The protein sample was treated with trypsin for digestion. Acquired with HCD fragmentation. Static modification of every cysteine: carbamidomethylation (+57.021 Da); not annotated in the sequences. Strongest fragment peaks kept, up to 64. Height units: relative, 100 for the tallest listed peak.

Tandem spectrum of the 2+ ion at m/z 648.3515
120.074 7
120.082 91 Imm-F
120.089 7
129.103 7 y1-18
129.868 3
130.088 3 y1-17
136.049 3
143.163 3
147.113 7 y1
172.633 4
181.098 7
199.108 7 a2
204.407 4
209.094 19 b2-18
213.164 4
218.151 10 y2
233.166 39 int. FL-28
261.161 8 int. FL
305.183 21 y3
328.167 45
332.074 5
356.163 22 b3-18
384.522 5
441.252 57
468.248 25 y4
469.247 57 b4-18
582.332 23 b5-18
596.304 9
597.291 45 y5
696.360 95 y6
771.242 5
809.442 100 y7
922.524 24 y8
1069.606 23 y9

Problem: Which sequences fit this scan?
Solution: EPFLLVQ[Deamidated]YSAK
Assignment confidence: firm

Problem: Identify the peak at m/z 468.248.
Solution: m/z 468.248 is y4: the last 4 residues (YSAK), charge 1+.

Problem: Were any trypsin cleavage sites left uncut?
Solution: No site was missed.

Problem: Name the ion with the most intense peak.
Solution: The annotation at m/z 809.442 is y7, which stands for the last 7 residues (LVQYSAK), charge 1+.

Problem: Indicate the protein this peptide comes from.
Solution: Stannin (SNN, O75324), residues 58 to 68.